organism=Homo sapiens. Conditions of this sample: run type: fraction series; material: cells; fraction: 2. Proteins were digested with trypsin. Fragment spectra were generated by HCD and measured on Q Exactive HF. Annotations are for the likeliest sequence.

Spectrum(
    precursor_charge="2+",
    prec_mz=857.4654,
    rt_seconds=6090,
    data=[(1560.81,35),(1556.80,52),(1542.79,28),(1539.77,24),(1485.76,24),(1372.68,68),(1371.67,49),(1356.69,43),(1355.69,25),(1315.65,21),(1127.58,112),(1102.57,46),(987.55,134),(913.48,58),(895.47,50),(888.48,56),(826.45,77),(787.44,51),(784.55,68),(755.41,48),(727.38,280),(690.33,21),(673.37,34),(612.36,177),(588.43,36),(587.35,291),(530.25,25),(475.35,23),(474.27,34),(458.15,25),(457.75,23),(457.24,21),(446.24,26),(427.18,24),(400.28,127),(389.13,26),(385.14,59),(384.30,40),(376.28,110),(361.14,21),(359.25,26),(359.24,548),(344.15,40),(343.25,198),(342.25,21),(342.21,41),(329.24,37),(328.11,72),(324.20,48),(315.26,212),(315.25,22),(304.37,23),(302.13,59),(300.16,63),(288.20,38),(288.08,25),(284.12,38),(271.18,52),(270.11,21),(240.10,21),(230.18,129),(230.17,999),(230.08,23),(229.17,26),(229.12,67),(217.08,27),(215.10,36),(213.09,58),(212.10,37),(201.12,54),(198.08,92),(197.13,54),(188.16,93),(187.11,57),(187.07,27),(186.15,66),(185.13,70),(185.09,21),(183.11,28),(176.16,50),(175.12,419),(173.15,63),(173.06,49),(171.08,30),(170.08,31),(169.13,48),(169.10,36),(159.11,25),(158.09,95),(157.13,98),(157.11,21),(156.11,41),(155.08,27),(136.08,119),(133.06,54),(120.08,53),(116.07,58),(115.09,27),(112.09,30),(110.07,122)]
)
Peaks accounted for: 230.17 (cleaved tag) | 359.24 (y3) | 175.12 (y1) | 587.35 (y5) | 727.38 (b5) | 315.26 (a1) | 343.25 (b1) | 612.36 (b4) | 987.55 (y9) | 400.28 (b2) | 1127.58 (b9) | 157.13 (internal-AI-CO) | 158.09 (y1-NH3) | 826.45 (b6) | 328.11 (internal-PDD) | 185.13 (internal-AI) | 1372.68 (y13 13C) | 229.12 (internal-DI) | 300.16 (internal-IDA) | 302.13 (internal-DVS) | 385.14 (internal-GPDD) | 913.48 (b7) | 213.09 (internal-PD) | 187.11 (internal-VS) | 888.48 (y8) | 201.12 (internal-DI-CO) | 271.18 (y2-NH3) | 895.47 (b7-H2O) | 1371.67 (y13) | 1102.57 (y10) | 342.21 (y3-NH3) | 344.15 (internal-DID) | 288.20 (y2) | 284.12 (internal-DVS-H2O) | 215.10 (internal-DV) | 169.10 (internal-VS-H2O) | 474.27 (y4) | 112.09 (immonium R-NH3) | 187.07 (internal-DA) | 155.08 (internal-GP) | 1355.69 (b11) | 159.11 (internal-VS-CO) | 427.18 (internal-PDDV) | 185.09 (internal-PD-CO) | 157.11 (y1-H2O) | 270.11 (internal-GPD) | 457.24 (y4-NH3)
Interpretation: (+229.16)-LGPDDVSVDIDAIR
Confidence: almost certain
Mods: a TMT 6/10/11-plex tag on the N-terminus; Molecular formula: C71[13C]4H125N18[15N]O26; Calculated monoisotopic mass: 1712.9148 Da; Precursor mass error: +0.9 ppm; Share of listed intensity explained: 69%; Backbone bonds with an ion: 11 of 13; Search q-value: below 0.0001; From protein: Ubiquitin-protein ligase E3A (UBE3A, Q05086); Protein's organism: Homo sapiens; Neutral mass: 1712.916 Da; Residues whose order the peaks leave open: P3-D4, V8-D9